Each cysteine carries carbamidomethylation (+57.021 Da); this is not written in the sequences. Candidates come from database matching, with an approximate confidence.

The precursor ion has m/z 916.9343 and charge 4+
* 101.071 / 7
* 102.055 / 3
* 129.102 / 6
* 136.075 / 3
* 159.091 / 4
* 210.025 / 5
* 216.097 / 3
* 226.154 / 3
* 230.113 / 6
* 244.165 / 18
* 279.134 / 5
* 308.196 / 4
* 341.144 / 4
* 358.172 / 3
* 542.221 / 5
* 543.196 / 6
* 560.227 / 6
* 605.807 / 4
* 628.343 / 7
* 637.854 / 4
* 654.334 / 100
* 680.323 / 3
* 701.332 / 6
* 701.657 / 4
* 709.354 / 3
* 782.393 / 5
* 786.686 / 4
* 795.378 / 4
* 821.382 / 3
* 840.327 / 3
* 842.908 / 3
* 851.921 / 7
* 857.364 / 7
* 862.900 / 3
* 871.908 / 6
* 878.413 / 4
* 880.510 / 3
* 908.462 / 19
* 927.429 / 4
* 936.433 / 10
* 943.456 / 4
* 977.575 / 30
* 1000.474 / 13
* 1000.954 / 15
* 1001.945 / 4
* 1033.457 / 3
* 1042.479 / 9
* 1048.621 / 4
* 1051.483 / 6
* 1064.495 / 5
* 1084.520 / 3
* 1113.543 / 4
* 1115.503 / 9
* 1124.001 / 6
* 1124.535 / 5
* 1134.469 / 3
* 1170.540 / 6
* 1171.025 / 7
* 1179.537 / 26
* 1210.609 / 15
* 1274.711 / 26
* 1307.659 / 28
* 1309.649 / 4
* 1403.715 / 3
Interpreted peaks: 654.334 y12++; 1307.659 y12; 1179.537 b20++; 244.165 y2; 1210.609 y11; 1000.954 b17++; 1000.474 y9; 936.433 b16++; 1115.503 b19++; 1042.479 b18-H2O++; 101.071 imm Q; 628.343 y5; 1171.025 b20-NH3++; 871.908 b15++; 1051.483 b18++; 1170.540 b20-H2O++; 230.113 internal TQ; 129.102 y1-H2O; 782.393 y14++; 943.456 y8; 605.807 y11++; 927.429 b16-H2O++; 308.196 internal PPL; 786.686 b20+++; 1113.543 y10; 159.091 imm W; 709.354 y13-H2O++; 102.055 imm E; 821.382 b14++; 358.172 internal TQQ; 1084.520 b9; 226.154 y2-H2O; 862.900 b15-H2O++
Leading candidate: IDAQREKQDLGEEETEETQQPPLGGEEPTWPK
Probability: 90%
Lower-ranked matches: nothing close
Modifications: none
Calculated mass: 3663.7176 Da
Precursor error: -2.6 ppm
Matched intensity: 64%
Cleavages seen: 14 of 31
Protein: Mitochondrial inner membrane m-AAA protease component paraplegin (SPG7, Q9UQ90)
Protein positions: 764-795
Measured neutral mass: 3663.708 Da

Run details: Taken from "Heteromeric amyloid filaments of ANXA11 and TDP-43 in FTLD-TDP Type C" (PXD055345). Derived from Homo sapiens. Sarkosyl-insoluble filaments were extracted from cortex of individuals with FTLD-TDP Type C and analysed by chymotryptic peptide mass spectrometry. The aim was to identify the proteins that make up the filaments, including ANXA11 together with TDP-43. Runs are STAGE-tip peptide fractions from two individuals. The sample: material: prefrontal cortex, sarkosyl-insoluble filament extract; clinical group: FTLD-TDP type C; extract: sarkosyl-insoluble, chymotrypsin digest; fraction: 1. Proteins were proteolysed with chymotrypsin. Acquisition: HCD on Q Exactive Plus.